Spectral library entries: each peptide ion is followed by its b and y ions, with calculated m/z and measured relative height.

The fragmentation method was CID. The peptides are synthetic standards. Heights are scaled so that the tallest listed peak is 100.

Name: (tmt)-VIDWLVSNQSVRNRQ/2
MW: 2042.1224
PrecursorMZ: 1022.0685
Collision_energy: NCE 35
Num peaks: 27
329.239 4 b1
417.220 2 y3
442.323 5 b2
557.350 36 b3
672.390 2 y5
743.897 100 y12^2+
759.422 2 y6
801.411 4 y13^2+
813.962 4 b12^2+
856.513 12 b5
857.953 5 y14^2+
870.983 6 b13^2+
887.481 2 y7
949.034 60 b14^2+
955.581 10 b6
1001.523 4 y8
1042.613 4 b7
1088.556 3 y9
1156.656 2 b8
1187.624 2 y10
1284.715 3 b9
1300.708 2 y11
1371.747 1 b10
1470.815 7 b11
1486.787 12 y12
1626.917 2 b12
1740.959 2 b13

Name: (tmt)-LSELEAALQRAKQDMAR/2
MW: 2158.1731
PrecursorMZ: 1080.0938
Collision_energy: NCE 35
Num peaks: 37
343.254 16 b1
377.197 7 y3
488.261 4 y8^2+
552.291 30 y9^2+
559.329 68 b3
608.833 2 y10^2+
620.282 4 y5
644.351 3 y11^2+
670.890 2 b10^2+
672.413 4 b4
679.870 2 y12^2+
706.409 8 b11^2+
744.391 5 y13^2+
748.377 3 y6
770.456 2 b12^2+
800.933 6 y14^2+
801.456 35 b5
819.414 2 y7
834.486 1 b13^2+
865.454 3 y15^2+
891.999 56 b14^2+
908.970 3 y16^2+
943.530 4 b7
957.519 17 b15^2+
975.515 42 y8
1056.614 9 b8
1103.574 50 y9
1184.672 7 b9
1216.658 2 y10
1287.695 2 y11
1340.774 31 b10
1358.732 54 y12
1539.906 6 b12
1600.859 100 y14
1782.991 2 b14
1816.933 35 y16
1985.069 9 b16

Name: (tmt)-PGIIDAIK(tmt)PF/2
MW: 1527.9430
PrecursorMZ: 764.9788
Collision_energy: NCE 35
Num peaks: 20
384.244 8 b2
460.276 1 y6^2+
497.328 18 b3
516.818 1 y7^2+
573.360 5 y8^2+
601.871 3 y9^2+
610.413 14 b4
620.397 16 y3
633.913 100 b8^2+
682.439 18 b9^2+
725.440 62 b5
733.481 33 y4
796.477 13 b6
804.518 39 y5
909.561 16 b7
919.545 13 y6
1032.629 22 y7
1145.713 4 y8
1202.735 4 y9
1266.819 4 b8

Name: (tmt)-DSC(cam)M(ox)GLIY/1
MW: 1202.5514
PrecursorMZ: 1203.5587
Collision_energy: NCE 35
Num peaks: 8
345.197 2 b1
432.229 2 b2
592.260 7 b3
739.295 4 b4
796.317 7 b5
859.369 1 y7
909.401 52 b6
1022.485 100 b7

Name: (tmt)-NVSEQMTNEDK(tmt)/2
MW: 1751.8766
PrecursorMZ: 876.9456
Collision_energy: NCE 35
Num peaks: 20
344.213 32 b1
376.276 100 y1
443.282 27 b2
491.303 20 y2
530.314 17 b3
620.345 12 y3
659.356 41 b4
734.388 21 y4
787.415 43 b5
835.436 37 y5
918.455 25 b6
966.476 32 y6
1019.503 13 b7
1094.535 25 y7
1133.546 10 b8
1223.578 14 y8
1262.588 22 b9
1310.610 47 y9
1377.615 92 b10
1409.678 17 y10

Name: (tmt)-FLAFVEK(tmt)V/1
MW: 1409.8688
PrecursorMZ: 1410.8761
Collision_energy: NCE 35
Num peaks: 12
475.344 11 y2
490.323 8 b2
561.360 20 b3
604.387 13 y3
703.455 9 y4
708.428 18 b4
807.497 21 b5
850.524 13 y5
921.561 20 y6
936.539 30 b6
1034.645 14 y7
1293.797 100 b7

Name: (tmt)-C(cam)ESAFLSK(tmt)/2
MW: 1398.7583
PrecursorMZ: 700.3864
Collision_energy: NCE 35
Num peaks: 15
362.234 22 y4^2+
376.276 38 y1
390.201 34 b1
463.308 82 y2
519.243 72 b2
576.392 59 y3
606.275 43 b3
677.313 69 b4
723.460 63 y4
794.497 41 y5
824.381 81 b5
881.529 100 y6
937.465 60 b6
1010.572 58 y7
1024.497 34 b7

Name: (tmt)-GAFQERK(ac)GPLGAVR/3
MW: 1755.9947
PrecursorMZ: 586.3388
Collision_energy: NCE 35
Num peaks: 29
175.119 6 y1
274.187 1 y2
287.192 2 b1
306.695 2 y6^2+
345.224 1 y3
358.229 4 b2
402.246 8 y4
420.259 2 y8^2+
459.753 15 b6^2+
498.309 37 y9^2+
505.297 8 b3
515.330 3 y5
544.806 7 b7^2+
562.830 3 y10^2+
573.317 14 b8^2+
612.383 13 y6
621.843 3 b9^2+
626.860 2 y11^2+
633.356 8 b4
669.404 26 y7
678.385 15 b10^2+
700.394 7 y12^2+
706.896 43 b11^2+
735.912 4 y13^2+
742.415 100 b12^2+
762.398 17 b5
791.949 50 b13^2+
839.510 14 y8
918.500 7 b6

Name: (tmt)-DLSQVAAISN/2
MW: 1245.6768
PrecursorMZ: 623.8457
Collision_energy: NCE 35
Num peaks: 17
220.093 20 y2
333.177 9 y3
345.197 36 b1
404.214 7 y4
458.281 100 b2
475.251 13 y5
545.313 47 b3
574.320 20 y6
673.372 15 b4
702.378 9 y7
772.440 44 b5
789.410 7 y8
843.477 22 b6
902.494 4 y9
914.514 51 b7
1027.599 62 b8
1114.631 4 b9

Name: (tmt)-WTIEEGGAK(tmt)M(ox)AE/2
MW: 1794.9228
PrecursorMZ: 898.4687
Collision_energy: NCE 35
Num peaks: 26
416.250 41 b1
454.739 1 y7^2+
517.297 38 b2
519.260 2 y8^2+
583.782 3 y9^2+
630.381 43 b3
640.324 3 y10^2+
690.848 2 y11^2+
715.906 100 b9^2+
723.391 15 y4
759.424 83 b4
789.424 63 b10^2+
794.428 14 y5
824.942 99 b11^2+
851.449 20 y6
888.466 58 b5
908.471 29 y7
945.488 22 b6
1002.509 16 b7
1037.513 47 y8
1073.547 26 b8
1166.556 37 y9
1279.640 21 y10
1380.688 37 y11
1430.804 3 b9
1577.840 13 b10